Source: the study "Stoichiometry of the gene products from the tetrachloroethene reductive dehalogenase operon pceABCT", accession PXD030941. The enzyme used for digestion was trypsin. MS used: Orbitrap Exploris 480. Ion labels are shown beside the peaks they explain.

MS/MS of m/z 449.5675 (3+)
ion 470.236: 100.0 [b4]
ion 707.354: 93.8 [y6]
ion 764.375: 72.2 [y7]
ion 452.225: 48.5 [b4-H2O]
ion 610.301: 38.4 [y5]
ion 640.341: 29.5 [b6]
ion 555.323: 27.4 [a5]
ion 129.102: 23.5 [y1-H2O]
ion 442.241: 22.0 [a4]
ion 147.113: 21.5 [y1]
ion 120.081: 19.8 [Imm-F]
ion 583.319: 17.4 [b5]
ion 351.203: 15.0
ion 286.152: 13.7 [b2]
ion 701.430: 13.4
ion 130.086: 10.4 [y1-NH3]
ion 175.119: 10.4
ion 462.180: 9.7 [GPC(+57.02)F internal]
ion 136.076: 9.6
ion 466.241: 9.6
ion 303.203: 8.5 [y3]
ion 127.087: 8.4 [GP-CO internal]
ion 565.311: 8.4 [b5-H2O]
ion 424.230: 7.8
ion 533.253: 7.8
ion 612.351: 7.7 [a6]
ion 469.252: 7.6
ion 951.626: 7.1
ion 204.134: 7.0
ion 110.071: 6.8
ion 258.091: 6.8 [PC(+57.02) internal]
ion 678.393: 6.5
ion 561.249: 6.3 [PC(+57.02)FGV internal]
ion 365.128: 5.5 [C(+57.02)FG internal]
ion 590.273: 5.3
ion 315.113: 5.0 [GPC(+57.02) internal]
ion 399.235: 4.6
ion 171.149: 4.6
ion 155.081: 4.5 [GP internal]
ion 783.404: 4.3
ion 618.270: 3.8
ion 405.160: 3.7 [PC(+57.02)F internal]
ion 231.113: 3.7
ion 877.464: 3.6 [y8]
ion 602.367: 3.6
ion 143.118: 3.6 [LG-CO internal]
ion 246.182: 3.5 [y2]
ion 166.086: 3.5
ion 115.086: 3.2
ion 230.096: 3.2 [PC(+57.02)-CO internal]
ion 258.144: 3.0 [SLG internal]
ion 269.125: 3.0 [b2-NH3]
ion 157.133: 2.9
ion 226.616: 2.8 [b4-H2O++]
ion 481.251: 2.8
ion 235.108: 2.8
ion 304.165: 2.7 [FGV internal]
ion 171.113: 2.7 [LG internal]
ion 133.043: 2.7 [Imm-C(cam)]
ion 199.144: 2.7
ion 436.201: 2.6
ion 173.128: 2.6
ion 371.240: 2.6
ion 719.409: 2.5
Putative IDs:
  REPSLGPC(+57.02)FGVK | high, 99%
Formula: C59H95N17O17S
Intensity explained: 79%